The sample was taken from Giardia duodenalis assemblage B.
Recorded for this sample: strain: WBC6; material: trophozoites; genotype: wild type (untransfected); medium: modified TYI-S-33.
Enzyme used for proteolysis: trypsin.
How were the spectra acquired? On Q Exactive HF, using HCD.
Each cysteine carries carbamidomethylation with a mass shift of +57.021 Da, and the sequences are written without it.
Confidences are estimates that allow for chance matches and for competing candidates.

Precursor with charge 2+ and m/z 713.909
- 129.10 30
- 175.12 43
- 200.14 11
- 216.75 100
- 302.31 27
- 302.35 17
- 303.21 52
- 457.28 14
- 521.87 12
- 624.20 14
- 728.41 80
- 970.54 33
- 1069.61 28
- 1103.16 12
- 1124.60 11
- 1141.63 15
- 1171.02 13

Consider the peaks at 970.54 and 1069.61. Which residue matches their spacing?
Between the peaks lies a gap of 99.07, matching valine (V), for which the residue mass is 99.07.

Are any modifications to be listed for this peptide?
No, none.

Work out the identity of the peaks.
728.41 → y6
303.21 → y2
175.12 → y1
970.54 → y8
1069.61 → y9
457.28 → b5
1124.60 → b11
200.14 → b2

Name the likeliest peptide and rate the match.
KASAVNKPAQEKR [99%]

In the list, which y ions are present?
y1, y2, y6, y8 and y9.

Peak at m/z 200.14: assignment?
The ion at m/z 200.14 is b2, corresponding to the first 2 residues (KA), charge 1+.

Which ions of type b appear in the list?
b2, b5 and b11.